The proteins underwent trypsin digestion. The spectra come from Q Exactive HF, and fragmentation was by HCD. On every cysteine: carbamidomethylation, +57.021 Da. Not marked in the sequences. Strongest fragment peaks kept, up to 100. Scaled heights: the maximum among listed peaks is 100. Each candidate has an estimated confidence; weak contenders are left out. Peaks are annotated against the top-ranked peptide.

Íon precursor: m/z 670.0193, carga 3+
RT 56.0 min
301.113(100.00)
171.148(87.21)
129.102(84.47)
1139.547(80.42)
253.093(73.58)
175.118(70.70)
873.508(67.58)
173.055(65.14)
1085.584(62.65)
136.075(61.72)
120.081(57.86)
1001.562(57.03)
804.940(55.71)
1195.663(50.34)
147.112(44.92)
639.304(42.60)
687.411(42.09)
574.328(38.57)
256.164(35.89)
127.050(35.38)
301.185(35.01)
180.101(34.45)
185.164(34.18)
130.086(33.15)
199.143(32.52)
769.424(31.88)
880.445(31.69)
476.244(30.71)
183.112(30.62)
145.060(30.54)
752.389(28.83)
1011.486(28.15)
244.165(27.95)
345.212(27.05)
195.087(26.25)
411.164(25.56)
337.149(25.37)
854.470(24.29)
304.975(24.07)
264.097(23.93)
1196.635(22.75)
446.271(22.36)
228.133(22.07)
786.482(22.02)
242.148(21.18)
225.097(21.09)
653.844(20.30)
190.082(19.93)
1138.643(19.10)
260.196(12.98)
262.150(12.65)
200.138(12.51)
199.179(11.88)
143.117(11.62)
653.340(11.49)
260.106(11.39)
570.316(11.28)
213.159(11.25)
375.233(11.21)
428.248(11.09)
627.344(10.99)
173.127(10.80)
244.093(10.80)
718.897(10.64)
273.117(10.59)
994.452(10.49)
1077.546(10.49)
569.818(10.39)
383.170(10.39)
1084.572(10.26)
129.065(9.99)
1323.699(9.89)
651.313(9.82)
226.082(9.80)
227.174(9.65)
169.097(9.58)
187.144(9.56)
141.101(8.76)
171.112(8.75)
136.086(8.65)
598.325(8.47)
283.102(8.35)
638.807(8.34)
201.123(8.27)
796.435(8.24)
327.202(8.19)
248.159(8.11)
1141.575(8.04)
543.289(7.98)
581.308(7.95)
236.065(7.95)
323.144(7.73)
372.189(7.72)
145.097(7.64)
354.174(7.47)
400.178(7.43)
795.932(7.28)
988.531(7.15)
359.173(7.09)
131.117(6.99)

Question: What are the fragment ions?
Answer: 145.060 (a2); 173.055 (b2); 175.118 (y1); 262.150 (y2); 273.117 (a3); 283.102 (b3-H2O); 301.113 (b3); 323.144 (internal QGH); 375.233 (y3); 400.178 (b4); 428.248 (internal QSVI); 446.271 (y4); 569.818 (y10++); 570.316 (y10++ iso1); 574.328 (y5); 598.325 (y11++); 653.844 (y12-NH3++); 687.411 (y6); 718.897 (y13++); 769.424 (y14++); 786.482 (y7); 795.932 (y15-H2O++); 796.435 (y15-NH3++); 804.940 (y15++); 854.470 (y16++); 873.508 (y8); 1001.562 (y9); 1323.699 (y12)

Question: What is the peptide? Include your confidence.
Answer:
* GDQVATLQGHQSVIQALSR: 0.99
Probably mixed in: VVGAMQLYSVDR, charge 2, m/z 669.34; its peaks: 199.143 (b2); 256.164 (b3); 327.202 (b4); 476.244 (y4); 639.304 (y5); 752.389 (y6); 880.445 (y7); 1011.486 (y8); 1139.547 (y10)